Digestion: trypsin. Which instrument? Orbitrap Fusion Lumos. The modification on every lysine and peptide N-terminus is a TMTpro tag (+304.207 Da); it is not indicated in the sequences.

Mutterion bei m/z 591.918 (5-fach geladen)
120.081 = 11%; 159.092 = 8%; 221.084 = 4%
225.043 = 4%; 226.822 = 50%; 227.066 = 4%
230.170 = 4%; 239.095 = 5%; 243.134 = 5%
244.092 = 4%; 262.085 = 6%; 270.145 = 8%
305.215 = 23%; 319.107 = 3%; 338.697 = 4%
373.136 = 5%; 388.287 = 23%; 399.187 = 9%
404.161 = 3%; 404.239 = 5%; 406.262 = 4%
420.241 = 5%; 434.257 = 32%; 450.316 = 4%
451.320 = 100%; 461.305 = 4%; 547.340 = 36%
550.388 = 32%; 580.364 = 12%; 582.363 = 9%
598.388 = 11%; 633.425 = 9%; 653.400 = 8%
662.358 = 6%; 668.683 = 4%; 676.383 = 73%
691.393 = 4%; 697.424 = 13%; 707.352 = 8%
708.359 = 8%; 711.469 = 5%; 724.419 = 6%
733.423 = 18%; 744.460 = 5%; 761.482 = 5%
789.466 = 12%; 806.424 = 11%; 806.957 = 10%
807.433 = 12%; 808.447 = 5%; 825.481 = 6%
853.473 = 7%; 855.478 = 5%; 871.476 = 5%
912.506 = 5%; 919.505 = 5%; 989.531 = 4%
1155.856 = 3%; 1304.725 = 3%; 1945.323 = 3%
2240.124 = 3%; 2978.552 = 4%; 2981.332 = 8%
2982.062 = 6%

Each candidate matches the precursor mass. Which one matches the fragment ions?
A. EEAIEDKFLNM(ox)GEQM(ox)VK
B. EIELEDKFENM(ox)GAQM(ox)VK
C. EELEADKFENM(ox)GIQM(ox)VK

B, i.e. EIELEDKFENM(ox)GAQM(ox)VK. Matched fragment ions of the b and y series: 5 for A, 11 for B and 6 for C.

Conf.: very high, 99%
Labelled peaks: 451.320 y1, 550.388 y2, 697.424 y3, 825.481 y4, 434.257 b1, 547.340 b2, 676.383 b3, 789.466 b4, 733.423 b7(2+), 806.957 b8(2+), 871.476 b9(2+), 633.425 y3-CH4SO, 761.482 y4-CH4SO, 724.419 b7-H2O(2+), 406.262 a1, 243.134 internal IE, 244.092 internal EN, 262.085 internal NM(ox), 319.107 internal NM(ox)G, 404.161 internal M(ox)GAQ, 120.081 Imm-F, 305.215 whole tag